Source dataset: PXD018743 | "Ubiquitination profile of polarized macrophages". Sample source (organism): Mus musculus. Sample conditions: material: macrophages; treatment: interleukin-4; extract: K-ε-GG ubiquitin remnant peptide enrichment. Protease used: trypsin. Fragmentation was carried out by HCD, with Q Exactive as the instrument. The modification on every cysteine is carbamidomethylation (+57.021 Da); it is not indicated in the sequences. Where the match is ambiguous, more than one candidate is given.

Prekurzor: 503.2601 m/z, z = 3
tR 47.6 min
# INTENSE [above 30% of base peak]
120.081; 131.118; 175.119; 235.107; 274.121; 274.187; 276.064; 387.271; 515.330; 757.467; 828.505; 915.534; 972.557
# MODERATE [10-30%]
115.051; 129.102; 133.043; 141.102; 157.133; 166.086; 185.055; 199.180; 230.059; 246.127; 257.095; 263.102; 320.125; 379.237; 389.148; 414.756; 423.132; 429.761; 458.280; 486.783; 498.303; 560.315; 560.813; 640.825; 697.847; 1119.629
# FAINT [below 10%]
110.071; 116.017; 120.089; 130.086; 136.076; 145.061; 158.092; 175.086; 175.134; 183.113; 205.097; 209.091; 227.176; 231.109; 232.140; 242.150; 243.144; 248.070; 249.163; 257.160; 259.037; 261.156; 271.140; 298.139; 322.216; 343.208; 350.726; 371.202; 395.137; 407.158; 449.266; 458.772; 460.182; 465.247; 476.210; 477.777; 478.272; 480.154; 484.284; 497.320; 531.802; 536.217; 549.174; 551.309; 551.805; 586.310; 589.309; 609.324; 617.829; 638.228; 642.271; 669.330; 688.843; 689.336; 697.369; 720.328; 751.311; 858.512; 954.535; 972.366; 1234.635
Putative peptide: LCDFGSAK[GG]QLVR [99%]
Modifications: a diglycine remnant of ubiquitin on K8 | Calculated monoisotopic mass: 1506.7613 Da | Precursor mass error: -1.9 ppm | Backbone bonds with an ion: 11 of 11 | Residues the ladder does not order: none
Marked peaks: 175.119 y1; 274.187 y2; 387.271 y3; 515.330 y4; 757.467 y5; 379.237 y5 2+; 828.505 y6; 414.756 y6 2+; 915.534 y7; 972.557 y8; 486.783 y8 2+; 1119.629 y9; 560.315 y9 2+; 617.829 y10 2+; 697.847 y11 2+; 274.121 b2; 389.148 b3; 536.217 b4; 751.311 b7; 158.092 y1-NH3; 257.160 y2-NH3; 497.320 y4-H2O; 498.303 y4-NH3; 449.266 y7-H2O 2+; 477.777 y8-H2O 2+; 478.272 y8-NH3 2+; 551.309 y9-H2O 2+; 551.805 y9-NH3 2+; 688.843 y11-H2O 2+; 689.336 y11-NH3 2+; 246.127 a2; 145.061 internal GS; 205.097 internal FG; 235.107 internal DF-CO; 242.150 internal QL; 248.070 internal CD-CO; 263.102 internal DF; 276.064 internal CD; 320.125 internal DFG; 343.208 internal K[GG]Q-CO; 371.202 internal K[GG]Q; 407.158 internal DFGS; 423.132 internal CDF; 480.154 internal CDFG; 484.284 internal K[GG]QL; 120.081 F immonium; 133.043 C(cam) immonium; 560.813 y9 2+ isotope